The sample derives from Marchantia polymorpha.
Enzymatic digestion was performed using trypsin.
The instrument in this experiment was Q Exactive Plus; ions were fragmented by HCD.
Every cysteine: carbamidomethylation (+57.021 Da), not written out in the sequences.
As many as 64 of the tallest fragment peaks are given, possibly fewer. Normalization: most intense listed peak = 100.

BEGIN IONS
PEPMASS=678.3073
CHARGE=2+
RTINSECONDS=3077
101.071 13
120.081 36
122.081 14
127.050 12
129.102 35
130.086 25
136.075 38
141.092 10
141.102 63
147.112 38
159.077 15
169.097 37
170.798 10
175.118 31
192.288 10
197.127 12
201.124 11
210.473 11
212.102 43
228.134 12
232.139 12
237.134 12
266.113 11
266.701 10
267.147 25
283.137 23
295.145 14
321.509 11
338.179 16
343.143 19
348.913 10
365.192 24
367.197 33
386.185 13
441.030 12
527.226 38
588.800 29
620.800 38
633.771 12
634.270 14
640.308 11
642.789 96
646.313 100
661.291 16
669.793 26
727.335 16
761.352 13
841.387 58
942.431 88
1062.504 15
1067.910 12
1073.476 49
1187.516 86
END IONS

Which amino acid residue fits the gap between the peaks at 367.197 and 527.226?
The interval measures 160.029 and matches cysteine (C) with carbamidomethylation, residue mass 160.031.

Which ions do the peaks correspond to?
147.11: y1, 367.20: y3, 527.23: y4, 640.31: y5, 727.34: y6, 841.39: y7, 942.43: y8, 1073.48: y9, 1187.52: y10, 642.79: y11^2, 169.10: b2, 283.14: b3, 129.10: y1-18, 130.09: y1-17, 634.27: y11-17^2, 266.11: b3-17, 141.10: a2, 669.79: precursor-17^2, 201.12: internal SL, 212.10: internal PN, 343.14: internal PNM, 136.08: imm(Y)

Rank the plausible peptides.
APNMTNSLCGYK 99%

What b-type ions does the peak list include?
b2 and b3.

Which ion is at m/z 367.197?
m/z 367.197 is identified as y3, representing the last 3 residues (GYK), charge 1+.

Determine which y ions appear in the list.
y1, y3, y4, y5, y6, y7, y8, y9, y10 and y11.

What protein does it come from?
Apoptosis inhibitor 5 (Mp_6g20990, A0AAF6BUC7), residues 353 to 364.